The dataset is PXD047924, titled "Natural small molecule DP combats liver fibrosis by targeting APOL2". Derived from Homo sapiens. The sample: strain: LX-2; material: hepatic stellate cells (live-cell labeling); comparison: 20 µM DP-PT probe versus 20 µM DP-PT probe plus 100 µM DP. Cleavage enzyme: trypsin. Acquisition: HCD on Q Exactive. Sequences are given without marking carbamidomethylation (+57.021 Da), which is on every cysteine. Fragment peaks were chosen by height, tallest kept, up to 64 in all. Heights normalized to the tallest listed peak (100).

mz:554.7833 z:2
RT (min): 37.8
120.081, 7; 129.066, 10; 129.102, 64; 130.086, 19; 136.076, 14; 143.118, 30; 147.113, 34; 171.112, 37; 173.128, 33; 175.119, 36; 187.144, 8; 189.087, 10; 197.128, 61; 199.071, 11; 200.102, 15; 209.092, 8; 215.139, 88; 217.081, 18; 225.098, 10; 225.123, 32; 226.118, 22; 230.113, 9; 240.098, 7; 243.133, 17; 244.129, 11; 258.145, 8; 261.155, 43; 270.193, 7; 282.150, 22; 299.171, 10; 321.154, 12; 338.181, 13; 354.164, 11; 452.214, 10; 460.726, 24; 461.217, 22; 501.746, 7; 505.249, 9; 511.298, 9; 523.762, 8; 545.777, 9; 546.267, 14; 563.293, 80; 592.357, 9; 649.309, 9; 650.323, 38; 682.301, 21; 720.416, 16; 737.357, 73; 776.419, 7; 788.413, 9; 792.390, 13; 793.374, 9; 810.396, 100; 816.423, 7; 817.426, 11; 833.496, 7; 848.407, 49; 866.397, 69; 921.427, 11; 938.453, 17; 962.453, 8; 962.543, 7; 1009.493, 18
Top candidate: VAQPTITDNK + a sodium ion in place of a proton (+21.982 Da) (site open) - 90%
Species: Homo sapiens
Matched peaks: {"129.102": "y(1)-H2O", "130.086": "y(1)-NH3", "143.118": "a(2)", "147.113": "y(1)", "171.112": "b(2)", "244.129": "y(2)-NH3", "261.155": "y(2)", "299.171": "b(3)", "460.726": "y(8)-H2O^2+", "461.217": "y(8)-NH3^2+", "505.249": "y(9)^2+", "545.777": "precursor-H2O^2+", "546.267": "precursor-NH3^2+", "792.390": "y(7)-H2O", "793.374": "y(7)-NH3", "810.396": "y(7)", "848.407": "b(8)", "921.427": "y(8)-NH3", "938.453": "y(8)", "962.453": "b(9)", "1009.493": "y(9)"}